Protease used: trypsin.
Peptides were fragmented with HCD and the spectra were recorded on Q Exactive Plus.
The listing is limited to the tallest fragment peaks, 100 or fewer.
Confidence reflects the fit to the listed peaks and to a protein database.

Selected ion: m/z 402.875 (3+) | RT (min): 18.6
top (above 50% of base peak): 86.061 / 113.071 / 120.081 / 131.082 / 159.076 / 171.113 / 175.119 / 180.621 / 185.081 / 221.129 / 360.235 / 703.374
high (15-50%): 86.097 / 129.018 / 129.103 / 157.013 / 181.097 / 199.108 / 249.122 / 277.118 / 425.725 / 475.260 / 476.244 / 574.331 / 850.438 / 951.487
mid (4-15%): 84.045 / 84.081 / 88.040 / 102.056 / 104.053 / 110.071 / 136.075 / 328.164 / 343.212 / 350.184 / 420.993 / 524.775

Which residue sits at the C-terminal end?
It is arginine (R).

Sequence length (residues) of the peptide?
11 residues long.

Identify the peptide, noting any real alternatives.
GTPTFEVN(deam)GKR, secure

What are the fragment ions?
Imm-E-H2O: 84.045
Imm-K-NH3: 84.081
Imm-E: 102.056
Imm-F: 120.081
a2: 131.082
b2: 159.076
TP-CO internal: 171.113
y1: 175.119
y3++: 180.621
TP-H2O internal: 181.097
TP internal: 199.108
TF-CO internal: 221.129
TF internal: 249.122
FE internal: 277.118
y3-NH3: 343.212
y9+++: 350.184
y3: 360.235
y7++: 425.725
y4: 475.260
y8++: 476.244
y9++: 524.775
y5: 574.331
y6: 703.374
y7: 850.438
y8: 951.487